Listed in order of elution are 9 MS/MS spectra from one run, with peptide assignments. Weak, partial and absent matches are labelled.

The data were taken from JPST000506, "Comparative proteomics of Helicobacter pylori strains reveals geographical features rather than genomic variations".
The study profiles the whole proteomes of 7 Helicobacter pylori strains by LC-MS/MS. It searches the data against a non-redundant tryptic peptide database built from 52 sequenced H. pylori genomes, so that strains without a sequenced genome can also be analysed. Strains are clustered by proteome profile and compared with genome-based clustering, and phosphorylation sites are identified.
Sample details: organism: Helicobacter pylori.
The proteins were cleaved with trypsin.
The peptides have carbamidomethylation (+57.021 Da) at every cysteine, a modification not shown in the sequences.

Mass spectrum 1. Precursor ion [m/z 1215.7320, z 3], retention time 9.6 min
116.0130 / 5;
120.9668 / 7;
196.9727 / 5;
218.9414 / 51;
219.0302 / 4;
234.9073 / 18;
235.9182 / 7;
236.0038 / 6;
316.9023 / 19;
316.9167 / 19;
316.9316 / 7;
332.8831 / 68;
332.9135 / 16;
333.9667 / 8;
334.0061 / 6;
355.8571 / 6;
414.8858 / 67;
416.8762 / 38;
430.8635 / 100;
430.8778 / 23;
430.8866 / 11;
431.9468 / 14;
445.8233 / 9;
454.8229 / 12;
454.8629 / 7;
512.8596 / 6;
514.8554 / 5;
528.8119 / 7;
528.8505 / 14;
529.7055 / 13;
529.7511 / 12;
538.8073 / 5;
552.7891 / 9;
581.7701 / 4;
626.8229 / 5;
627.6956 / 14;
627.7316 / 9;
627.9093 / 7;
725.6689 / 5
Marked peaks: none made
Peptide matches: unknown

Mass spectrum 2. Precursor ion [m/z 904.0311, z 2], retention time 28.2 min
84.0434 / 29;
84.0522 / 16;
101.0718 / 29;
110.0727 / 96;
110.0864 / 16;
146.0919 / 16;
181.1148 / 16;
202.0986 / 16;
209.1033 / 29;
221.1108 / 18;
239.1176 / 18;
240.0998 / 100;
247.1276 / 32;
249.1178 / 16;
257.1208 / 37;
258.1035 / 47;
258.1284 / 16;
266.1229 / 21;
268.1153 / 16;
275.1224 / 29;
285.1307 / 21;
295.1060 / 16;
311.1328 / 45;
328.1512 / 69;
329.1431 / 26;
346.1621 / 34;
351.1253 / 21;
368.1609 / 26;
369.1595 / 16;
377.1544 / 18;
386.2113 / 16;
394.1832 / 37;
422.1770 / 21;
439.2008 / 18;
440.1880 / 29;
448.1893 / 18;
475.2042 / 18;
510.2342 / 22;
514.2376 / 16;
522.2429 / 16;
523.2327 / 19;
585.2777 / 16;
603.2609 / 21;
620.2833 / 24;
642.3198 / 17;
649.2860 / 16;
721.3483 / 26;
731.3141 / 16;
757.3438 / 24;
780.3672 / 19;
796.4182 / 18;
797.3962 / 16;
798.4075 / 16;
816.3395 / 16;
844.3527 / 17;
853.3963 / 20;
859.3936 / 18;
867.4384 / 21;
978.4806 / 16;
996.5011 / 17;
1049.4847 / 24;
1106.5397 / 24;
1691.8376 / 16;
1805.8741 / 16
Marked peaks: none made
Peptide matches: unknown

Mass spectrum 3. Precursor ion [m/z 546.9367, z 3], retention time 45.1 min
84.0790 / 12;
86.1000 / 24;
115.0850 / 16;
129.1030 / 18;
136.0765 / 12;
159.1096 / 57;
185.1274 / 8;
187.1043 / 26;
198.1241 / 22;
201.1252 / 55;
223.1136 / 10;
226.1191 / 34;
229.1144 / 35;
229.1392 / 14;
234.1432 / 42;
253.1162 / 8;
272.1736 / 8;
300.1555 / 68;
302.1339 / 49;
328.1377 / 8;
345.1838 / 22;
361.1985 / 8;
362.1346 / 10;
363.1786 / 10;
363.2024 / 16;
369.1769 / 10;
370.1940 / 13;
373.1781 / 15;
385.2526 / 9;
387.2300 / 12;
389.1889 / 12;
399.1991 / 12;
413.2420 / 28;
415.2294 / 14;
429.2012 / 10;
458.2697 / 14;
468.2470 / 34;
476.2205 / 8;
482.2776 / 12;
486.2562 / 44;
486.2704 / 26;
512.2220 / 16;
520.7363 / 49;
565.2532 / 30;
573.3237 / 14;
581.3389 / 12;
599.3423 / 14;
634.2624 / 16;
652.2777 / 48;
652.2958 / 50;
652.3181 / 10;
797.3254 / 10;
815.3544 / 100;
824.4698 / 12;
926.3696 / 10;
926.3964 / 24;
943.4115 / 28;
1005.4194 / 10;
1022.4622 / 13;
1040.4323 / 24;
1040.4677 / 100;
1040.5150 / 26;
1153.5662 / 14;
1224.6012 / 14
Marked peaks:
234.14,y2
565.25,y5
652.28,y6
815.35,y7
943.41,y8
1040.47,y9
520.74,y9(2+)
187.10,b2
302.13,b3
486.26,b5
599.34,b6
129.10,y1-H2O
634.26,y6-H2O
797.33,y7-H2O
926.37,y8-NH3
1022.46,y9-H2O
512.22,y9-NH3(2+)
468.25,b5-H2O
581.34,b6-H2O
185.13,int. IA
198.12,int. PQ-CO
226.12,int. PQ
300.16,int. DIA
413.24,int. DIAI
136.08,imm Y
Peptide matches:
* SVDIAIPQYSSDESK, 99%
Error: +6.0 ppm | Bond coverage: 9 of 14 | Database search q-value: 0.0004

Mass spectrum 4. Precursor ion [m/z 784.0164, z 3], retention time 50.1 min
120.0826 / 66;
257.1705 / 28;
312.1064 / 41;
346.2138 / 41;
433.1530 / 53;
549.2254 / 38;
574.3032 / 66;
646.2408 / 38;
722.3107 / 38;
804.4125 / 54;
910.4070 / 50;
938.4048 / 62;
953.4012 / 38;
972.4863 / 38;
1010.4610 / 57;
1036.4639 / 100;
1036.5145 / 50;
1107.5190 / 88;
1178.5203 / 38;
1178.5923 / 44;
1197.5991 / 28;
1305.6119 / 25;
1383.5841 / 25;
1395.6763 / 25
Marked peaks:
346.21,y3
574.30,y5
1036.46,y9
1107.52,y10
433.15,b4
972.49,y9-CH4SO
1383.58,b14-H2O
120.08,imm F
Peptide matches:
* NSCATFGAEFSAASDM(+15.99)INNAQK, 60%

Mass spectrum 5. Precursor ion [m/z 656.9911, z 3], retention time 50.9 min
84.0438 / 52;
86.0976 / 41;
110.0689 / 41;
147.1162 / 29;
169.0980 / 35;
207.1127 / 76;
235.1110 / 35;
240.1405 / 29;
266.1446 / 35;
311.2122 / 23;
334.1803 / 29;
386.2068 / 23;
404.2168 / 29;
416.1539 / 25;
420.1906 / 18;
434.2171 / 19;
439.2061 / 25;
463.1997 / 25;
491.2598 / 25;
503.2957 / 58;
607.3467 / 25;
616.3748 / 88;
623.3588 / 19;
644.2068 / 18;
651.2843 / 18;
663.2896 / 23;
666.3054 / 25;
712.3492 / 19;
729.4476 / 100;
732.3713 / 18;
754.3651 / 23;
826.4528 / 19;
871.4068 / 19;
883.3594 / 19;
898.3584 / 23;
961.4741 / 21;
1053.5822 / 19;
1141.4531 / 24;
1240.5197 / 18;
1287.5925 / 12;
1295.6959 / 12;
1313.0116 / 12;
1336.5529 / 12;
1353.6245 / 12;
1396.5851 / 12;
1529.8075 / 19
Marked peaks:
147.12,y1
404.22,y4
503.30,y5
616.37,y6
729.45,y7
235.11,b2
334.18,b3
898.36,b8
1141.45,b10
1240.52,b11
1353.62,b12
386.21,y4-H2O
1336.55,b12-NH3
207.11,a2
86.10,imm L/I
Peptide matches:
* AYVESGMCENVLIVGAEK, 90%
Error: +9.2 ppm | Bond coverage: 9 of 17 | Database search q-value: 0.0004

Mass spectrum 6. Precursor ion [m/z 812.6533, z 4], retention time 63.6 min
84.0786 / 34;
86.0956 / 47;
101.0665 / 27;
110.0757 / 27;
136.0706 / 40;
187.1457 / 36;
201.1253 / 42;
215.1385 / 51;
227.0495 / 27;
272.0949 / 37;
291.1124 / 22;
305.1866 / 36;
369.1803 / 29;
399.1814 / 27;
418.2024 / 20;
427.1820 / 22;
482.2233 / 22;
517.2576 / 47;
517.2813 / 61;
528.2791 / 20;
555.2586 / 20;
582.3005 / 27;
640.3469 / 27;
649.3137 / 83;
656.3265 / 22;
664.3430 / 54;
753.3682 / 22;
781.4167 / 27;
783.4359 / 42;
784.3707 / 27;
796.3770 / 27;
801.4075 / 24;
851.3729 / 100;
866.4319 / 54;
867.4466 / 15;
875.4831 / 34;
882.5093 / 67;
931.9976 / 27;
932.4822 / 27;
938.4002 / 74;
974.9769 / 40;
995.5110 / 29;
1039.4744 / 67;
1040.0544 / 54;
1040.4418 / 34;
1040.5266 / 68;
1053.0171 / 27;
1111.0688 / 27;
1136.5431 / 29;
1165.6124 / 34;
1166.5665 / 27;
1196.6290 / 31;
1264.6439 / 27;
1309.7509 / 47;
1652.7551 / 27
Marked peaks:
305.19,y3
517.26,y5
664.34,y6
866.43,y8
1264.64,y12
974.98,y18(2+)
1053.02,y20(2+)
215.14,b2
187.15,a2
86.10,imm L/I
110.08,imm H
Peptide matches:
* TLLKPNDVM(+15.99)DGVASM(+15.99)IHEVGIEAMFPDGTK, 60%

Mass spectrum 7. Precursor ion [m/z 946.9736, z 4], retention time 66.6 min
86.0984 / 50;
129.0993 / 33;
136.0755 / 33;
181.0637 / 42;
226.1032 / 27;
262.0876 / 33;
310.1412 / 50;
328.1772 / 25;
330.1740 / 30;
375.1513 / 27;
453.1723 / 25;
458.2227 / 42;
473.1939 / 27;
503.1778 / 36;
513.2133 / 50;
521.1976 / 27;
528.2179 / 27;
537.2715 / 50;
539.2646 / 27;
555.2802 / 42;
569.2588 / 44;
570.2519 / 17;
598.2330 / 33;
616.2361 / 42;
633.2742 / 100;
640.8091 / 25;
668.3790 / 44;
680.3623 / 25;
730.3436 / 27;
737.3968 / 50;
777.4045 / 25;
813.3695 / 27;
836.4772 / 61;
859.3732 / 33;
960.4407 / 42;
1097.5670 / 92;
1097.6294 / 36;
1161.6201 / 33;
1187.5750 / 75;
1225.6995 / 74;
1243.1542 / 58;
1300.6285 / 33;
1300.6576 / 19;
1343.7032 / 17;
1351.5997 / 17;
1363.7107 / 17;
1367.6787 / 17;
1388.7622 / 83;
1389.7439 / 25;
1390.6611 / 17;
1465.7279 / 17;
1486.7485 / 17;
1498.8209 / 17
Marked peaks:
680.36,y6
737.40,y7
836.48,y8
1097.57,y10
1225.70,y11
1388.76,y12
262.09,b2
633.27,b6
859.37,b8
1300.63,b12
616.24,b6-NH3
555.28,int. PETIN
86.10,imm L/I
136.08,imm Y
Peptide matches:
* NM(+15.99)SGNLPETINIYGYEVSGNVQYKNFVGTFSVAR, 60%

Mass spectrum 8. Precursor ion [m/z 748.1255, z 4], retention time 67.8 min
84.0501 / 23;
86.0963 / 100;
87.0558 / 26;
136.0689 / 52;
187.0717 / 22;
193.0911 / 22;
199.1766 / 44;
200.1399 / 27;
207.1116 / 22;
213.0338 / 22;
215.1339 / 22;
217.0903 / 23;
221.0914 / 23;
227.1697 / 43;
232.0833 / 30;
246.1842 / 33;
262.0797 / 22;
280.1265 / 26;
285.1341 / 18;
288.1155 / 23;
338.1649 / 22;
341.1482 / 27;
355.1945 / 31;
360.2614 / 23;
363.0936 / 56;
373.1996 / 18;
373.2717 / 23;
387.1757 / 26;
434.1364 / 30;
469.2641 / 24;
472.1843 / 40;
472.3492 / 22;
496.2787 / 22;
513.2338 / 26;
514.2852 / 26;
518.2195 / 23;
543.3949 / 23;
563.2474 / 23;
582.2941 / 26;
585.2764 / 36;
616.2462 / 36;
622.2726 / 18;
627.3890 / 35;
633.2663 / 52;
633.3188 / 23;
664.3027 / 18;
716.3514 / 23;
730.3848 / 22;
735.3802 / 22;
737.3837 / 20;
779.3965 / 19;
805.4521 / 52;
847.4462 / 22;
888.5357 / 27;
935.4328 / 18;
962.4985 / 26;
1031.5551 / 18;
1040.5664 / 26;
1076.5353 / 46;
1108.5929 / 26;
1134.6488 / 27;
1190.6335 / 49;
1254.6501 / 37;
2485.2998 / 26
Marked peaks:
246.18,y2
472.35,y4
543.39,y5
805.45,y7
1254.65,y12
514.29,b5
847.45,b8
962.50,b9
1076.54,b10
496.28,b5-H2O
199.18,a2
434.14,int. ACSD
86.10,imm L/I
87.06,imm N
Peptide matches:
* LLGETLGYDNIACSDIGGTSFDM(+15.99)ALIVK, 90%
Error: +9.0 ppm | Bond coverage: 9 of 27 | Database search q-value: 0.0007

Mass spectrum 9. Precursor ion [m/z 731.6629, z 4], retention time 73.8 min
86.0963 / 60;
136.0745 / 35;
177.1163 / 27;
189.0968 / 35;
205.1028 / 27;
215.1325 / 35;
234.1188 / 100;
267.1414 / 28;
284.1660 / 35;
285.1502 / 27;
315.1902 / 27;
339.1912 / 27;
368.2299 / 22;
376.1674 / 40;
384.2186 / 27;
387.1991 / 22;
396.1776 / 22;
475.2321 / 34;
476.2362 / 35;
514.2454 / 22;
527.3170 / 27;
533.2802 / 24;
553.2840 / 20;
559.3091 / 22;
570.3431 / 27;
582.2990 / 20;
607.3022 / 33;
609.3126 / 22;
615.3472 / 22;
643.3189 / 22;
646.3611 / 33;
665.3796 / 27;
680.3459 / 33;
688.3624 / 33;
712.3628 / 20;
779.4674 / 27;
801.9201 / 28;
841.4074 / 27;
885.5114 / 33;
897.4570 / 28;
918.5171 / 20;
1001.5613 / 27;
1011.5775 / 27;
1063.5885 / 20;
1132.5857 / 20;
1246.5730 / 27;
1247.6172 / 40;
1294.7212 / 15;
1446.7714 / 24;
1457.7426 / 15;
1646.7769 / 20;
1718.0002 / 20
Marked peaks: none made
Peptide matches: not identified